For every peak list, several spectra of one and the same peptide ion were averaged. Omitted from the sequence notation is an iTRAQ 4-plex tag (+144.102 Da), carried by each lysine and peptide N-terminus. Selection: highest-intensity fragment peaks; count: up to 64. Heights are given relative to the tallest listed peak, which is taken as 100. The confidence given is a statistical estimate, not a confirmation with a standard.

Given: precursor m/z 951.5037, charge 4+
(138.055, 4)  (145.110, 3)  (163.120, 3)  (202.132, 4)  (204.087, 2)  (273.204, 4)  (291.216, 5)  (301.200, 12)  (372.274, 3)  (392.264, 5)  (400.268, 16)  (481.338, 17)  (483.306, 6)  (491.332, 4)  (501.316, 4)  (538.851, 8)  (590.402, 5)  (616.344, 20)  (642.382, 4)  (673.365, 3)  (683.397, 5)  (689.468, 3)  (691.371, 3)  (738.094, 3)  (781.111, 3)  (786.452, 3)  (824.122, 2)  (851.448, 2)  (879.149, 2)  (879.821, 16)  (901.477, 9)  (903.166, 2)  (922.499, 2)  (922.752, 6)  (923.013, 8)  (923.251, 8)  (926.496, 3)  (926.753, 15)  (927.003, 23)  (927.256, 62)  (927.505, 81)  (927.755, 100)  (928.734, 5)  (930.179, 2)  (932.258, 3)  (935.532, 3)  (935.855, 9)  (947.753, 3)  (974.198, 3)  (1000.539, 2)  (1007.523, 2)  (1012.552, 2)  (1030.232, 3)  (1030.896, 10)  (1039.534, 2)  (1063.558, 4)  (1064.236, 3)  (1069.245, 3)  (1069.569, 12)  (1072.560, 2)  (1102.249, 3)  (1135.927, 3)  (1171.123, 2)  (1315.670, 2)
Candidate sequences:
- GVVTNGLDVS(ph)PAEEKKGEDSSDDKVVVTK [leaning]
- GVVTNGLDVSPAEEKKGEDS(ph)SDDKVVVTK [doubtful]
- GVVTNGLDVSPAEEKKGEDSS(ph)DDKVVVTK [doubtful]
Protein: Neurofilament medium polypeptide (Nefm, P08553)
Protein positions: 760-788
Organism: Mus musculus
Peak labels for the leading candidate: 481.34 -> y6^2+, 400.27 -> b3, 879.82 -> y19^3+, 301.20 -> b2, 538.85 -> y7^2+, 483.31 -> b4-H2O, 683.40 -> y10^2+, 392.26 -> y2, 590.40 -> y4, 291.22 -> y1, 202.13 -> b1, 273.20 -> a2, 501.32 -> b4, 491.33 -> y3, 1063.56 -> y24^3+, 372.27 -> a3, 145.11 -> tag ion, 689.47 -> y5

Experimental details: The sample was prepared from Mus musculus. MS2 fragmentation method: HCD.